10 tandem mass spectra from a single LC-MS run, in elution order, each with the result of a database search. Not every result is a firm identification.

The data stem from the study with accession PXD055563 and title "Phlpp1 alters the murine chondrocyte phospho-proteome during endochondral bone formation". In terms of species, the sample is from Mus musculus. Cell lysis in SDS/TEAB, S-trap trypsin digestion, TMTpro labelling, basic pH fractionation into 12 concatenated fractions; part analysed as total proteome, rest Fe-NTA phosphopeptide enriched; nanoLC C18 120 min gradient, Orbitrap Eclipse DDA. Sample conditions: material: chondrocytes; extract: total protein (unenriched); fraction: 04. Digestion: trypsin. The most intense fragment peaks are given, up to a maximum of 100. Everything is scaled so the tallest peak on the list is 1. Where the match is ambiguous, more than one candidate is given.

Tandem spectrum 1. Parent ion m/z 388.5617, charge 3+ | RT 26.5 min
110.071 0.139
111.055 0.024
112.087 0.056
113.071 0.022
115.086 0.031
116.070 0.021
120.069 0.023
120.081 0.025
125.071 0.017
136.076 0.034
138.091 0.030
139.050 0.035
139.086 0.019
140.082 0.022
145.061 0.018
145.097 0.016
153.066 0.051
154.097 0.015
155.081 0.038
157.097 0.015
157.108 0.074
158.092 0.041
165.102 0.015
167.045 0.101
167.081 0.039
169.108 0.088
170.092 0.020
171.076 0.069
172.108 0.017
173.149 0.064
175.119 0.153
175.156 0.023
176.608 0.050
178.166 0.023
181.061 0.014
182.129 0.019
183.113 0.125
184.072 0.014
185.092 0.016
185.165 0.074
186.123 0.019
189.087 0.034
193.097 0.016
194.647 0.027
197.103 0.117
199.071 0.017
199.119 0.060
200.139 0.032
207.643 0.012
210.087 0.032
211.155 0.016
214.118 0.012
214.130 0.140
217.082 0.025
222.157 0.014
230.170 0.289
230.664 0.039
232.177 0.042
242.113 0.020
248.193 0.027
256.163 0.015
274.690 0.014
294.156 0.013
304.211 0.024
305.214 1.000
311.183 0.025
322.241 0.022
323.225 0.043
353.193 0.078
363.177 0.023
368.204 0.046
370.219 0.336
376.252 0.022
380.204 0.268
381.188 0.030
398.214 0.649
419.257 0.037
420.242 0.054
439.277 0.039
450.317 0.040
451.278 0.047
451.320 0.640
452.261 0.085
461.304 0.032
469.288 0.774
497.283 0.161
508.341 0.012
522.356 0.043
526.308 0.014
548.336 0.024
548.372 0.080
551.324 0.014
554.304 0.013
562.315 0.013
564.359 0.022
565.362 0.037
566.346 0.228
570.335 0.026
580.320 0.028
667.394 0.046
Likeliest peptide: RGPSVTDK(+304.21)
Estimated confidence: 99%
Could also be: none close
Precursor mass error: +0.2 ppm
Precursor neutral mass: 1162.663 Da
Residues the ladder does not order: R1-G2
Marked peaks: 305.21 tag ion; 469.29 a_5; 398.21 b_4; 451.32 y_1; 370.22 a_4; 380.20 b_4-H2O; 566.35 y_2; 497.28 b_5; 214.13 b_2; 197.10 b_2-NH3; 112.09 R-NH3 immonium; 667.39 y_3; 381.19 b_4-NH3; 580.32 b_6-H2O; 311.18 b_3; 548.34 y_2-H2O; 242.11 internal GPS; 294.16 b_3-NH3

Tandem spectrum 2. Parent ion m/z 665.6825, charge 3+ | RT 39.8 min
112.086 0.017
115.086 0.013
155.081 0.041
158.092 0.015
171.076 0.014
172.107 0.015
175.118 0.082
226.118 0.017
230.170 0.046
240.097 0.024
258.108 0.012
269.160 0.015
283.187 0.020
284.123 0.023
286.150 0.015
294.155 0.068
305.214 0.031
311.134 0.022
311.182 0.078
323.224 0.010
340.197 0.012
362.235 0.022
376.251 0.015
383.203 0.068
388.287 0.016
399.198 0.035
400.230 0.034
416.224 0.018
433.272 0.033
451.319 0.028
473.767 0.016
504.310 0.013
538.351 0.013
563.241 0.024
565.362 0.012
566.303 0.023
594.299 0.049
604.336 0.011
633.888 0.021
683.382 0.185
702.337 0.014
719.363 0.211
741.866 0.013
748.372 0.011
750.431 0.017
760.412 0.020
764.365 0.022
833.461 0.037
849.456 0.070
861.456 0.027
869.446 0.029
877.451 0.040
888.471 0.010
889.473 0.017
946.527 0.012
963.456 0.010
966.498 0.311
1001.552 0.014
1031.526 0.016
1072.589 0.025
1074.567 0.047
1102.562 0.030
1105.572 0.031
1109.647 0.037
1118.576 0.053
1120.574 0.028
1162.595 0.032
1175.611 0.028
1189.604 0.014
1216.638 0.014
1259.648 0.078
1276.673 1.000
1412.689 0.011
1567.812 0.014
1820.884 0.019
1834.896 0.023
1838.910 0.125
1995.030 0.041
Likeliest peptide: (+304.21)-GANGDPGRPGEP(+15.99)GLPGAR
Estimated confidence: 65%
Could also be: (+304.21)-GANGDPGRPGEPGLP(+15.99)GAR [5%]
Too few site-determining ions to place the modification firmly.
Precursor neutral mass: 1994.026 Da
Marked peaks for the first candidate: 1276.67 y_13; 966.50 y_10; 719.36 b_5; 683.38 y_7; 175.12 y_1; 311.18 internal PGR; 1259.65 y_13-NH3; 383.20 y_4-NH3; 594.30 internal PGRPGE; 1995.03 precursor; 155.08 internal PG; 400.23 y_4; 433.27 b_2; 1162.60 y_12-NH3; 1105.57 y_11-NH3; 305.21 tag ion; 869.45 y_9; 284.12 internal PGE; 362.24 b_1; 226.12 internal PGA; 112.09 R-NH3 immonium; 286.15 y_3-NH3; 158.09 y_1-NH3; 702.34 b_5-NH3; 171.08 internal P(+15.99)G; 741.87 b_13++; 604.34 b_4

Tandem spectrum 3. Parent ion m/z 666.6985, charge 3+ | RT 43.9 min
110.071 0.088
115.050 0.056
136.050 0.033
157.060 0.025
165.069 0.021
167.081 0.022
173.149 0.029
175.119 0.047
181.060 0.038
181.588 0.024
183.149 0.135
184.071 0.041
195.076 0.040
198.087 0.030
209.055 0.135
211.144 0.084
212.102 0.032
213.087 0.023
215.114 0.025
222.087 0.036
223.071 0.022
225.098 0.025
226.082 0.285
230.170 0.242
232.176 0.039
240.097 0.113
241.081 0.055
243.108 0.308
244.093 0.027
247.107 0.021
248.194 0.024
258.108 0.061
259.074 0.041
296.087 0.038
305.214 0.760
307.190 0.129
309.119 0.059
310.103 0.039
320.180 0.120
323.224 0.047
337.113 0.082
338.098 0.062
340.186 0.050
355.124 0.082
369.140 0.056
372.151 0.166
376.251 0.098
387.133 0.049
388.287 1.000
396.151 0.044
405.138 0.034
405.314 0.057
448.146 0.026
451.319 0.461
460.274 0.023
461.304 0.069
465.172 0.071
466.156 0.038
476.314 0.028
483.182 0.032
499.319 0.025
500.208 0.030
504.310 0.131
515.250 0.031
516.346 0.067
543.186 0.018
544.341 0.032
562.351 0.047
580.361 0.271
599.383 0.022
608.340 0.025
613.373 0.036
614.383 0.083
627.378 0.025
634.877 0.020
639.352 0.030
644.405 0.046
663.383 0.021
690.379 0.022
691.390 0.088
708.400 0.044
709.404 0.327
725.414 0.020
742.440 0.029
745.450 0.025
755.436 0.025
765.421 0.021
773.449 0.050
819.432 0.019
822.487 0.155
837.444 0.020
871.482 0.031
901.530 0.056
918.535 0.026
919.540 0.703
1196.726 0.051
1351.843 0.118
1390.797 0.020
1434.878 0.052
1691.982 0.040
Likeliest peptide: NQEQM(+15.99)K(+304.21)PLEEK(+304.21)
Estimated confidence: 99%
Could also be: none close
Precursor mass error: -0.6 ppm
Precursor neutral mass: 1997.074 Da
Residues the ladder does not order: N1-Q2
Marked peaks: 305.21 tag ion; 919.54 y_5; 451.32 y_1; 709.40 y_3; 243.11 b_2; 226.08 b_2-NH3; 580.36 y_2; 372.15 b_3; 822.49 y_4; 1351.84 y_6; 691.39 y_3-H2O; 355.12 b_3-NH3; 901.53 y_5-H2O; 1434.88 y_7-CH4SO; 340.19 internal PLE; 562.35 y_2-H2O; 708.40 internal QM(+15.99)K(+304.21); 1691.98 y_9-CH4SO; 483.18 b_4-NH3; 500.21 b_4; 215.11 a_2; 225.10 b_2-H2O; 460.27 y_5++; 837.44 internal EQM(+15.99)K(+304.21)

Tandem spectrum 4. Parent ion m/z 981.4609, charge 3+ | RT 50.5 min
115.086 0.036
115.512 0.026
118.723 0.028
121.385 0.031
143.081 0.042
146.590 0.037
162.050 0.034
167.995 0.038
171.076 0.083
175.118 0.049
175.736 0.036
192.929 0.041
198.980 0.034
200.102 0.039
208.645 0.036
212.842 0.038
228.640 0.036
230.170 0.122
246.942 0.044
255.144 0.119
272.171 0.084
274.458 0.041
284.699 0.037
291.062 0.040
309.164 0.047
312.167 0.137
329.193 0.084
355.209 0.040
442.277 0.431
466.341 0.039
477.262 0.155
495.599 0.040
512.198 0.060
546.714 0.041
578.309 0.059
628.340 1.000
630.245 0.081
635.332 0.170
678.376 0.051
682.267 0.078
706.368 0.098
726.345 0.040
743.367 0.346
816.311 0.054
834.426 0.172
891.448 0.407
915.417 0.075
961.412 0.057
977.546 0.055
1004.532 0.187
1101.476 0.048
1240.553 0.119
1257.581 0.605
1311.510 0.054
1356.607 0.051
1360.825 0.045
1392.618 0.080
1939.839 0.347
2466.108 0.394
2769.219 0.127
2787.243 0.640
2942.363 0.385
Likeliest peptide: (+304.21)-GDTGAQGLP(+15.99)GPP(+15.99)GEDGERGDDGEIGPR
Estimated confidence: 65%
Could also be: none close
Precursor neutral mass: 2941.361 Da
Marked peaks: 628.34 y_6; 1257.58 y_12; 442.28 y_4; 891.45 b_7; 2466.11 y_25; 2942.36 precursor; 743.37 y_7; 1004.53 b_8; 834.43 b_6; 635.33 b_4; 477.26 b_2; 312.17 y_3-NH3; 1240.55 y_12-NH3; 255.14 y_2-NH3; 706.37 b_5; 329.19 y_3; 272.17 y_2; 171.08 internal P(+15.99)G; 915.42 y_9; 512.20 internal PP(+15.99)GED; 578.31 b_3; 961.41 y_19-NH3++; 678.38 a_5; 175.12 y_1; 143.08 internal P(+15.99)G-CO; 726.35 y_7-NH3; 200.10 internal AQ

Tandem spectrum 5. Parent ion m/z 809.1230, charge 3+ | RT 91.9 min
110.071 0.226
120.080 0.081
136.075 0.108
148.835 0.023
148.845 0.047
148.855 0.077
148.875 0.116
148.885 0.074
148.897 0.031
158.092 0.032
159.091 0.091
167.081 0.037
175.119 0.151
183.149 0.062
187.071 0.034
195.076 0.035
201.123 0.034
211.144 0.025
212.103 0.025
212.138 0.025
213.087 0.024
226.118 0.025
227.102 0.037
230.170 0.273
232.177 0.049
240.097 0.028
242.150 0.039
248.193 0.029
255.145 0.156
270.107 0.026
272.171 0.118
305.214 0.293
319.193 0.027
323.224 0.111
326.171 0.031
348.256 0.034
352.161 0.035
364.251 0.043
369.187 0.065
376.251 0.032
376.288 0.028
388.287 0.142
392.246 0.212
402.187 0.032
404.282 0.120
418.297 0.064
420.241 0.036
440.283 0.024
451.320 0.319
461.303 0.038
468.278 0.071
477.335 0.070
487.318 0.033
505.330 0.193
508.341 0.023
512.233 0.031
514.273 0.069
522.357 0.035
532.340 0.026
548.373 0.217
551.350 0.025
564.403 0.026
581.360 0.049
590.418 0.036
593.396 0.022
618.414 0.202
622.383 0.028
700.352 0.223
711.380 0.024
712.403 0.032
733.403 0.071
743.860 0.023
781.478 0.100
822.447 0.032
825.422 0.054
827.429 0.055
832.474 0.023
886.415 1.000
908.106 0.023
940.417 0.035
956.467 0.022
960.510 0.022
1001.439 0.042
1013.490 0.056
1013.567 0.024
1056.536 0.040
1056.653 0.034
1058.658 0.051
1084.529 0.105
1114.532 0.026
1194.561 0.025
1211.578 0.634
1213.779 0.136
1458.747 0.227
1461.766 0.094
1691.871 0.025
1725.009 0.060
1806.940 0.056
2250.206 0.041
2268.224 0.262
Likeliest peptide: (+304.21)-SLIYK(+304.21)PLDGEWGANPR with an M+1 precursor
Estimated confidence: 99%
Could also be: none close
Precursor neutral mass: 2424.347 Da (M+1 peak)
Residues the ladder does not order: G9-E10, G12-N14
Marked peaks: 886.42 y_8; 1211.58 y_11; 305.21 tag ion; 700.35 y_6; 392.25 b_1; 618.41 b_3; 505.33 b_2; 255.15 y_2-NH3; 175.12 y_1; 1213.78 b_5; 272.17 y_2; 136.08 Y immonium; 781.48 b_4; 159.09 W immonium; 477.34 a_2; 514.27 y_5; 369.19 y_3-NH3; 183.15 internal PL-CO; 1725.01 b_10; 1806.94 y_13; 364.25 a_1; 1001.44 y_9; 590.42 a_3; 187.07 internal GE; 487.32 b_2-H2O; 822.45 y_12++; 158.09 y_1-NH3; 326.17 internal PLD; 512.23 internal PLDGE; 1114.53 y_10; 211.14 internal PL; 1194.56 y_11-NH3; 212.10 internal NP; 960.51 y_14++

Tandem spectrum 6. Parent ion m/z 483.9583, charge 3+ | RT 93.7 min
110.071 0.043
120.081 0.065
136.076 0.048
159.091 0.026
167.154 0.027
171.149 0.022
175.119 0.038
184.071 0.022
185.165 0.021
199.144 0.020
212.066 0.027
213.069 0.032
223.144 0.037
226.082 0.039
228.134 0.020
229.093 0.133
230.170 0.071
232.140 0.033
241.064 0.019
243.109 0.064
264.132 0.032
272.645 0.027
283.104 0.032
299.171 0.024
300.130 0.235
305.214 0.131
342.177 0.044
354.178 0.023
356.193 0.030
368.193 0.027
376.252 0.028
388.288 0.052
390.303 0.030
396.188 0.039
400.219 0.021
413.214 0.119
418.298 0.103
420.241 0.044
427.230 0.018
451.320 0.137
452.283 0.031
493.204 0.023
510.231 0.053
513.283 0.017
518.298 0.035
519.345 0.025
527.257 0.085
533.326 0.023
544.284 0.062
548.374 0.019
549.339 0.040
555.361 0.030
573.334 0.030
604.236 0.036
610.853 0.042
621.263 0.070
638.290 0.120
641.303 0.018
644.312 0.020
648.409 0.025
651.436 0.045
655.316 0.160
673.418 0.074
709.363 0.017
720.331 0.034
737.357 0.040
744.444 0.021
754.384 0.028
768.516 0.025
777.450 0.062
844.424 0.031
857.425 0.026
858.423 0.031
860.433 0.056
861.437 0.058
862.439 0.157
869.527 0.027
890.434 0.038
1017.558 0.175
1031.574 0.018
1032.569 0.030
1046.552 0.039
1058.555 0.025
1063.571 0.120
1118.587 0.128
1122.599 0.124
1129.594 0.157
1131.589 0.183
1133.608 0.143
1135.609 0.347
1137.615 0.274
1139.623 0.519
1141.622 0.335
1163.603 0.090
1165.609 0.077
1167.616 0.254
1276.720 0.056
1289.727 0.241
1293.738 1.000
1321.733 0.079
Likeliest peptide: (+304.21)-LMVELSK(+304.21) with a sodium ion in place of a proton (+21.982 Da); the site is not settled
Estimated confidence: 40%
Could also be: none close
Precursor neutral mass: 1448.853 Da
Marked peaks: 451.32 y_1; 305.21 tag ion; 418.30 b_1; 651.44 y_3; 549.34 b_2; 1032.57 y_6; 390.30 a_1; 648.41 b_3

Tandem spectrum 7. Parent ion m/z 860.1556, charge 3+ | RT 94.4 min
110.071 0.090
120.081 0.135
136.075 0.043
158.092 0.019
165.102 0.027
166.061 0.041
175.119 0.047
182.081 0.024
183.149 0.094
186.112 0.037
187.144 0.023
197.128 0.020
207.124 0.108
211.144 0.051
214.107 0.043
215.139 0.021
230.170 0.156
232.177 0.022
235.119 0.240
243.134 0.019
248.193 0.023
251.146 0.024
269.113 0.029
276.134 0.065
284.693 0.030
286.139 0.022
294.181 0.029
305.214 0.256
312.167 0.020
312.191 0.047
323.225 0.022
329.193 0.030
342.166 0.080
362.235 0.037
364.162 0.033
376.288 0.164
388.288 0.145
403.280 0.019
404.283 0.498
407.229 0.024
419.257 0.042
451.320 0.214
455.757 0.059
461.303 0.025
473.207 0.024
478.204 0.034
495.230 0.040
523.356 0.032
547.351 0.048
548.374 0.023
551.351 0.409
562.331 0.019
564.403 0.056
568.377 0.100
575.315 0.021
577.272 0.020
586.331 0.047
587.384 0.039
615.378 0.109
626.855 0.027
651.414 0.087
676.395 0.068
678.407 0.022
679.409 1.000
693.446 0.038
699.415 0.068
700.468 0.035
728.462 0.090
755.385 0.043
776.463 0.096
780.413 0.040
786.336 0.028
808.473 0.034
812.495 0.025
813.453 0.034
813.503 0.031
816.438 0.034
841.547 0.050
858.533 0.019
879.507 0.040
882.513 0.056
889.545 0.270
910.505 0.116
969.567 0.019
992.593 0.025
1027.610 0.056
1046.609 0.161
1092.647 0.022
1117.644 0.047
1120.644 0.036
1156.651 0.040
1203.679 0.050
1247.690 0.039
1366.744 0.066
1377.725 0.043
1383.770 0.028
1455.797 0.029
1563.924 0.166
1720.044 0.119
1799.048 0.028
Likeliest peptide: (+304.21)-VFQPLPHENK(+304.21)PLTLSSY
Estimated confidence: 99%
Could also be: none close
Precursor mass error: -0.1 ppm
Precursor neutral mass: 2577.445 Da
Specificity: one end was not made by the enzyme
Residues the ladder does not order: P6-H7, P11-S15
Marked peaks: 679.41 b_3; 404.28 b_1; 551.35 b_2; 889.55 b_5; 305.21 tag ion; 235.12 internal PH; 376.29 a_1; 1046.61 b_13-H2O++; 120.08 F immonium; 910.51 internal PHENK(+304.21); 207.12 internal PH-CO; 776.46 b_4; 183.15 internal PL-CO; 110.07 H immonium; 651.41 a_3; 676.40 internal ENK(+304.21); 1366.74 b_9; 276.13 internal FQ; 211.14 internal PL; 547.35 internal NK(+304.21); 312.19 internal PLT; 136.08 Y immonium; 780.41 y_7; 478.20 internal PHEN; 813.45 internal HENK(+304.21); 364.16 internal PHE; 523.36 a_2; 1455.80 y_10; 269.11 y_2; 294.18 internal PLT-H2O; 1799.05 b_10; 626.86 b_8++; 182.08 y_1; 187.14 internal LT-CO; 215.14 internal LT; 197.13 internal LT-H2O; 969.57 b_6-NH3; 562.33 b_7++

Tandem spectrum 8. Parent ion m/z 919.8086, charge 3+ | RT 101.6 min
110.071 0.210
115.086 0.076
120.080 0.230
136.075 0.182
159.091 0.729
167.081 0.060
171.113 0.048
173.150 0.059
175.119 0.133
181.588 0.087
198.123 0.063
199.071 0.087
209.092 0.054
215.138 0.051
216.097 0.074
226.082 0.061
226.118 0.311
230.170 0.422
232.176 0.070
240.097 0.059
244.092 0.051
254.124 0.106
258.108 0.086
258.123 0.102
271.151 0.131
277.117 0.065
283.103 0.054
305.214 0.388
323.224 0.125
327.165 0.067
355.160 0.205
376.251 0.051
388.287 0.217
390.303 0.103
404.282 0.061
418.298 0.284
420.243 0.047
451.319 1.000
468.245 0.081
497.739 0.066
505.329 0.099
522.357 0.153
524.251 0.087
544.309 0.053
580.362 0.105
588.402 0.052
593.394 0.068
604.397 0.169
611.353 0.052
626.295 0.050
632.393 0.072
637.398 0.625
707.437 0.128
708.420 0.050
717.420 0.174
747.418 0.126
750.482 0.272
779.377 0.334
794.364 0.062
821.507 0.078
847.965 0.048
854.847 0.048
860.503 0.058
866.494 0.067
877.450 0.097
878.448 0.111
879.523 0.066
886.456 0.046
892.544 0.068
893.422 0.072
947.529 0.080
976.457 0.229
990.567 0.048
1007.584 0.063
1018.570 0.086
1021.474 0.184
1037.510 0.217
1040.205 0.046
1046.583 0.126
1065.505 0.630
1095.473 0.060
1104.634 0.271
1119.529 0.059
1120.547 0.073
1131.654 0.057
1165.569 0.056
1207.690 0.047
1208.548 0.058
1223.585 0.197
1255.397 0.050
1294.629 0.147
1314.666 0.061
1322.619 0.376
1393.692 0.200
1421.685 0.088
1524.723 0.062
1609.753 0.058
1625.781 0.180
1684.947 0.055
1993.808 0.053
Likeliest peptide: NRPPGAADNTAWAVMTPQELWK(+304.21)
Estimated confidence: 99%
Could also be: none close
Precursor mass error: +0.4 ppm
Precursor neutral mass: 2756.404 Da
Residues the ladder does not order: N1-R2, P3-D8, M15-T16
Marked peaks: 451.32 y_1; 159.09 W immonium; 1065.51 b_11; 637.40 y_2; 305.21 tag ion; 1322.62 b_13; 779.38 b_8; 226.12 internal PGA; 750.48 y_3; 1104.63 y_6; 976.46 b_10-H2O; 1037.51 a_11; 355.16 internal PQE; 1393.69 a_14; 1294.63 a_13; 271.15 b_2; 254.12 b_2-NH3; 1421.69 b_14; 524.25 b_11-H2O++; 258.11 internal AAD; 468.25 internal PQEL; 893.42 b_9; 327.17 internal TPQ; 497.74 b_10++; 879.52 y_4; 1007.58 y_5; 544.31 y_6-NH3++; 626.30 b_12++

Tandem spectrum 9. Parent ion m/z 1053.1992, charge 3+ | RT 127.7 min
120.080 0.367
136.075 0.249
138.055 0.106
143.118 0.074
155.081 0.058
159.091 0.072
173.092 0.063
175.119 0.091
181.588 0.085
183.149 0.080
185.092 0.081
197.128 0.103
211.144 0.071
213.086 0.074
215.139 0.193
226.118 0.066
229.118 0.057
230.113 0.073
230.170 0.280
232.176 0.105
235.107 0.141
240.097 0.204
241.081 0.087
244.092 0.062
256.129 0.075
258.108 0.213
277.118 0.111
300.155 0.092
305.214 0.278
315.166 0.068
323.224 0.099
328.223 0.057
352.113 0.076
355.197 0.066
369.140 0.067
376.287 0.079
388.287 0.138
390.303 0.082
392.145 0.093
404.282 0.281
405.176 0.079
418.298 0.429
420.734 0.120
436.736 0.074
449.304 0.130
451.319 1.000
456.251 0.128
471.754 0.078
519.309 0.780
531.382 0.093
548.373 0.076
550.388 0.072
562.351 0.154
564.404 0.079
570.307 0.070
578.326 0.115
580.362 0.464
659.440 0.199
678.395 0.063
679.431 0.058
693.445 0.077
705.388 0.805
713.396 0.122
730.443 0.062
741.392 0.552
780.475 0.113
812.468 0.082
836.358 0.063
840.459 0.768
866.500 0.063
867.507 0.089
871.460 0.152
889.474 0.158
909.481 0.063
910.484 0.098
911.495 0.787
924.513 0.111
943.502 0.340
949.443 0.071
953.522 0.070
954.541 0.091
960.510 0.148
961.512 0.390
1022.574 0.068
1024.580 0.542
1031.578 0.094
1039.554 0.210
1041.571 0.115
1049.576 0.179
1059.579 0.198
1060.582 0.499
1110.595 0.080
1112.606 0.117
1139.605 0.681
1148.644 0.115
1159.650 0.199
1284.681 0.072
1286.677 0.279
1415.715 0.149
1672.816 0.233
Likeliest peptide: (+304.21)-ILQSSSEVGYDAM(+15.99)LGDFVN(+0.98)MVEK(+304.21)
Estimated confidence: 40%
Could also be: none close
Precursor neutral mass: 3156.576 Da
Marked peaks: 451.32 y_1; 580.36 y_2; 418.30 b_1; 120.08 F immonium; 305.21 tag ion; 136.08 Y immonium; 659.44 b_3; 1049.58 b_7; 562.35 y_2-H2O; 1148.64 b_8; 531.38 b_2; 390.30 a_1; 679.43 y_3

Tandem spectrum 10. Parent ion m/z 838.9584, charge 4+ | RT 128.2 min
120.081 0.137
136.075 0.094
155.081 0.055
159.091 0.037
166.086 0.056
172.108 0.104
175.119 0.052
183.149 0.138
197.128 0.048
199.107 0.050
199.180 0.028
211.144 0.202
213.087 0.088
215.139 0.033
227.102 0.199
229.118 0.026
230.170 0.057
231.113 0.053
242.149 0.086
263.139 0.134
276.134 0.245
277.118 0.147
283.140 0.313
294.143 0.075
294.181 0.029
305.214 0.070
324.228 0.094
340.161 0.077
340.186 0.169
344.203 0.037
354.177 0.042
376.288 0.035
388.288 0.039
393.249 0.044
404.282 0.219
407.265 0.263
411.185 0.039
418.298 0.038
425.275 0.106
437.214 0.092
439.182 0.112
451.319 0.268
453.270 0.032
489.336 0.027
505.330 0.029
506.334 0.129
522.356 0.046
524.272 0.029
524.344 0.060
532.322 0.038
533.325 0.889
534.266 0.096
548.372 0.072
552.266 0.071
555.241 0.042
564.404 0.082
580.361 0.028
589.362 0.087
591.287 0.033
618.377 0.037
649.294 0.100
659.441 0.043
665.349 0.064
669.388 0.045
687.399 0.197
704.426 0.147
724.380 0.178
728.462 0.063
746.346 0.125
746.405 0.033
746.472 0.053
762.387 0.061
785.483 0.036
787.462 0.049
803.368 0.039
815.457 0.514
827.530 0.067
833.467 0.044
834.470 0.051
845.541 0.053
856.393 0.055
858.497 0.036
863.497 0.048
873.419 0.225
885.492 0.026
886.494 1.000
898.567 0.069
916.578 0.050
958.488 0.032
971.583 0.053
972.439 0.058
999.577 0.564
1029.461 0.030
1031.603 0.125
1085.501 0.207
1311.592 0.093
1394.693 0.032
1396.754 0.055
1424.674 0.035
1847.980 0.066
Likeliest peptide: (+304.21)-VEPGQAIPLITVPGQGPPPGGQPDPELLQF
Estimated confidence: 90%
Could also be: none close
Precursor mass error: +0.2 ppm
Precursor neutral mass: 3351.804 Da
Specificity: one end was not made by the enzyme
Residues the ladder does not order: P3-G4, P8-P17, P18-Q22, P23-D24, P25-L28
Marked peaks: 886.49 b_6; 533.33 b_2; 999.58 b_7; 815.46 b_5; 283.14 internal PGQ; 276.13 y_2-H2O; 404.28 b_1; 687.40 b_4; 340.19 internal PEL; 277.12 y_2-NH3; 120.08 F immonium; 439.18 internal PDPE; 425.28 internal PLIT; 534.27 internal PGQGPP; 324.23 internal IPL; 437.21 internal PGQGP; 340.16 internal PGQG; 294.14 y_2; 552.27 internal PDPEL; 305.21 tag ion; 665.35 internal PDPELL; 524.34 internal PLITV; 166.09 y_1; 971.58 a_7; 787.46 a_5; 669.39 b_4-H2O; 354.18 internal PGQA; 858.50 a_6; 376.29 a_1; 746.41 y_6; 453.27 internal PELL; 1394.69 y_13; 958.49 y_8; 505.33 a_2